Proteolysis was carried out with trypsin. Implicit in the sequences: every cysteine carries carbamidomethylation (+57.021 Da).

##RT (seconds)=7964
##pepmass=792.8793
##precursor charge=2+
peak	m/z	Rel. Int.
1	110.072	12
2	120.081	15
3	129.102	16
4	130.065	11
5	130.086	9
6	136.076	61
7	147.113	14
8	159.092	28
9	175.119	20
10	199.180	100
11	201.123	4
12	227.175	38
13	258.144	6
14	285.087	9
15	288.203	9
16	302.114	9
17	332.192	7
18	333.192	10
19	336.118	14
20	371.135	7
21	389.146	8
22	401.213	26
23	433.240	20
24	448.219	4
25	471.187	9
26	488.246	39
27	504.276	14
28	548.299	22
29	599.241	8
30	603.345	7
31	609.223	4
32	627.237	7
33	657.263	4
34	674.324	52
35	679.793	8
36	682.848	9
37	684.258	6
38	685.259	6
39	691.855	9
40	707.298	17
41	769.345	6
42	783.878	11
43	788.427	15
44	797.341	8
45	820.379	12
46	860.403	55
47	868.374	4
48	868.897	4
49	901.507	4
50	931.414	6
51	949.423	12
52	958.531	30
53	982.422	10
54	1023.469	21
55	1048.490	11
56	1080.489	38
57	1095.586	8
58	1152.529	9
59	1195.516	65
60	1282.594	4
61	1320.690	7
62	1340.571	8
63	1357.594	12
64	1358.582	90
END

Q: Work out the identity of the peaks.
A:
y1 +R 175.119
y3 +PE 401.213
y4 +S 488.246
y5 +W 674.324
y6 +W 860.403
y7 +Y 1023.469
y8 +G 1080.489
y9 +N[Deamidated] 1195.516
y10 +Y 1358.582
y10++ 679.793
b2 +LI 227.175
y10-H2O 1340.571
a2 199.180
precursor-H2O++ 783.878
int(YN[Deamidated]G) 336.118
immonium Y 136.076
immonium W 159.092

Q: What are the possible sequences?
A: LIYN[Deamidated]GYWWSPER, 99%

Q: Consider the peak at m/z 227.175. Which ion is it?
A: The peak at m/z 227.175 is the ion b2, which here means the first 2 residues (LI), charge 1+.

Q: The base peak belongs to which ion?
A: m/z 199.180 is due to a2, that is, the first 2 residues (LI), charge 1+, minus CO.

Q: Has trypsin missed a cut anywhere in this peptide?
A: No, none.

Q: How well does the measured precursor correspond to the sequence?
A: Expected m/z 792.8777; deviation +2.0 ppm.